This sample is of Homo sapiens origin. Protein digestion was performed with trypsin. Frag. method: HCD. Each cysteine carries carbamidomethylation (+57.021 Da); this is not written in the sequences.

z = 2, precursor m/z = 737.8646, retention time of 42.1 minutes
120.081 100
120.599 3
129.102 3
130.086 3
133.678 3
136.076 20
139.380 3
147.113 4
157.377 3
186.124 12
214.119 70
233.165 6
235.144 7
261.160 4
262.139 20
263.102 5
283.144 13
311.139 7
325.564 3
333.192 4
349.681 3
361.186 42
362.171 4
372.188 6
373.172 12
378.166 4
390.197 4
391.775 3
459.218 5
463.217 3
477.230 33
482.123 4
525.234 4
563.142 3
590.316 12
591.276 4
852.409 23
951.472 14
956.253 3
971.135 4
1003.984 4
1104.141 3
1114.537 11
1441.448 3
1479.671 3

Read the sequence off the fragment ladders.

The precursor's neutral mass is 1473.715 Da, given m/z 737.8646 and charge 2+.

From the C-terminus, the y series, with water plus one proton (19.018) as its origin:
y1 147.113: +128.095 = K
y2 262.139: +115.026 = D
y3 390.197: +128.058 = Q
y4 477.230: +87.033 = S
y5 590.316: +113.086 = L/I
y7 852.409: +262.093 = a gap that could be D + F, or M + M
y8 951.472: +99.063 = V
y9 1114.537: +163.065 = Y
The last y ion falls 360.18 short of MH+, which corresponds to a gap of unknown composition

The b ions, taken from the N-terminus, build up from a proton (1.007):
b2 214.119: +213.112 = a gap that could be G + R, or N + V
b3 361.186: +147.067 = F

Partial sequence: [213.112]FYV[262.093]LSQDK. I and L are not distinguished.

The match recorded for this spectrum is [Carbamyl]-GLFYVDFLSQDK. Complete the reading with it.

213.112 = [Carbamyl]-GL (calculated 213.111)
262.093 = DF (calculated 262.095)
Its calculated mass is 1473.714 Da, and the precursor gives 1473.715.

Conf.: 0.99
Peak assignments: {"imm. F": 120.081, "y1-H2O": 129.102, "y1-NH3": 130.086, "imm. Y": 136.076, "y1": 147.113, "a2": 186.124, "b2": 214.119, "internal LF-CO": 233.165, "internal LF": 261.160, "y2": 262.139, "internal DF": 263.102, "internal FY-CO": 283.144, "internal FY": 311.139, "a3": 333.192, "b3": 361.186, "internal VDF": 362.171, "y3-H2O": 372.188, "y3-NH3": 373.172, "internal YVD": 378.166, "y3": 390.197, "y4-H2O": 459.218, "internal DFLS": 463.217, "y4": 477.230, "internal FYVD": 525.234, "y5": 590.316, "y7": 852.409, "y8": 951.472, "y9": 1114.537}